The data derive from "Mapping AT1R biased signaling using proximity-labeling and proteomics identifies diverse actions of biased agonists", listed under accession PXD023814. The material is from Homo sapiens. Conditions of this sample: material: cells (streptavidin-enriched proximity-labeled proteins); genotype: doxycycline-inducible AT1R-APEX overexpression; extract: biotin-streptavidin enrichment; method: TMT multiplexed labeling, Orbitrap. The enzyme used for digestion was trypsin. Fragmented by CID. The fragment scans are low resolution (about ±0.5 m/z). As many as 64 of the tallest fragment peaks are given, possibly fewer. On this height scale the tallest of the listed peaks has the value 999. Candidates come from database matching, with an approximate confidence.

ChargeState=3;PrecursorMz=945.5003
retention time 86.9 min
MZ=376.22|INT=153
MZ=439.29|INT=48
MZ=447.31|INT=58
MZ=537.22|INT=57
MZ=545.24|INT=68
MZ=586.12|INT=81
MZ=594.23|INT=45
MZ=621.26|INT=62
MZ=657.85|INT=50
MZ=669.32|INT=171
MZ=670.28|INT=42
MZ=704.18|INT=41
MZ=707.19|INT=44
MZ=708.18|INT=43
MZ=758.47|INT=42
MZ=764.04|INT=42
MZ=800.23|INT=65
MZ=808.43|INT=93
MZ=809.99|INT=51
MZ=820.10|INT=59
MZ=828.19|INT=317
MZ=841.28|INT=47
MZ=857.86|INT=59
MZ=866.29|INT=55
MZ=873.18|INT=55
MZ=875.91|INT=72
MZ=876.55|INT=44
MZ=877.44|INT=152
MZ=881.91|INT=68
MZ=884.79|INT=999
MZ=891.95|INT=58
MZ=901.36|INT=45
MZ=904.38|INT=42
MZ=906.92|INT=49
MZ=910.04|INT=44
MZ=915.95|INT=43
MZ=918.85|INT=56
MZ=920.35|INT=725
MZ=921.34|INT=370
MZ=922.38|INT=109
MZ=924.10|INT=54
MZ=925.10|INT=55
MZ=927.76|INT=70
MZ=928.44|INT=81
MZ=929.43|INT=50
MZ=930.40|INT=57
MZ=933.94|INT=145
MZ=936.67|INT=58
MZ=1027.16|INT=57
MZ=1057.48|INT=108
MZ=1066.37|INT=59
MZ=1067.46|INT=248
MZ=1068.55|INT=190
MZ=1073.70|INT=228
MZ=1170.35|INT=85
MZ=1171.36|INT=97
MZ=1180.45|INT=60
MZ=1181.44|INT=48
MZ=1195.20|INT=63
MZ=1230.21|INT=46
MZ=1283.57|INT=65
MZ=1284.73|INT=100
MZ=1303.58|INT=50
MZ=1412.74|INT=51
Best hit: (tmt)-C(cam)PVDNEILLENQLFPDNFAK(tmt)
Estimated probability: 0.99
Elemental formula: C122[13C]8H202N28[15N]2O38S; Calculated monoisotopic mass: 2833.4726 Da; Mass error: +2.3 ppm; Bonds covered: 11 of 19; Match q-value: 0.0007; Protein match: TNF receptor-associated factor 6 (TRAF6, Q9Y4K3); Protein's organism: Homo sapiens; Precursor neutral mass: 2833.479 Da
Fragment ions:
b13++: 884.79
y6: 920.35
y6 iso1: 921.34
b12++: 828.19
y7: 1067.46
y7 iso1: 1068.55
y1: 376.22
b7: 1057.48
b8: 1170.35
b3: 586.12
b9: 1283.57
y8: 1180.45
y2: 447.31
b10: 1412.74
y8 iso1: 1181.44
b19++: 1230.21
y3: 594.23